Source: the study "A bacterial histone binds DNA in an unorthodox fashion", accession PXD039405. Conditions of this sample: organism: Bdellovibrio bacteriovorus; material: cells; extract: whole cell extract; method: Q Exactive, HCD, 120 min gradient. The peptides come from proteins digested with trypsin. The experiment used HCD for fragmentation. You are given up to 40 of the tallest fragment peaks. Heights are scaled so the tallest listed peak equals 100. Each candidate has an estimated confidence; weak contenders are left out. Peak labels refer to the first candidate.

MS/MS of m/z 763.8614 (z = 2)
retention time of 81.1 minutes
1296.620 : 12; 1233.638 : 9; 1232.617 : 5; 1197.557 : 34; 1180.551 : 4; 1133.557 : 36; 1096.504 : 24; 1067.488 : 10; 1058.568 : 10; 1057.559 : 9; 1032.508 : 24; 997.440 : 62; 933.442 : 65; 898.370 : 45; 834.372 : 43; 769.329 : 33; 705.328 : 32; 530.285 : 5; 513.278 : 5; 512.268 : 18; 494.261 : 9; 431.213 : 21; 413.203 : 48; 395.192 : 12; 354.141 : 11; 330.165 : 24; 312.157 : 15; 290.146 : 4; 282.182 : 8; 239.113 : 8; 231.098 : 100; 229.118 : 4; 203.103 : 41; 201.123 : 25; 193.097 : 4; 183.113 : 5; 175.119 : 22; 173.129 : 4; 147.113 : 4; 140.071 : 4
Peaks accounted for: 175.12 [y1 +R], 290.15 [y2 +D], 769.33 [y6], 898.37 [y7 +E], 997.44 [y8 +V], 1096.50 [y9 +V], 1197.56 [y10 +T], 1296.62 [y11 +V], 231.10 [b2 +TE], 330.17 [b3 +V], 431.21 [b4 +T], 530.29 [b5 +V], 705.33 [y6-CH4SO], 834.37 [y7-CH4SO], 933.44 [y8-CH4SO], 1032.51 [y9-CH4SO], 1133.56 [y10-CH4SO], 312.16 [b3-H2O], 413.20 [b4-H2O], 512.27 [b5-H2O], 203.10 [a2], 173.13 [int. VT-CO], 183.11 [int. VT-H2O], 201.12 [int. VT], 229.12 [int. EV]
Best match: TEVTVVEGM(+15.99)QFDR
Match confidence: 99%
Modifications: oxidation on M9
Elemental formula: C64H103N17O24S
Calculated monoisotopic mass: 1525.7083 Da
Precursor error: -0.0 ppm
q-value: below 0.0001
Source protein: Chaperonin GroEL (groEL, Q6MRI1)
Location: 184-196
Observed mass: 1525.708 Da
Order not fixed by the main ion series: T1-E2, G8-F11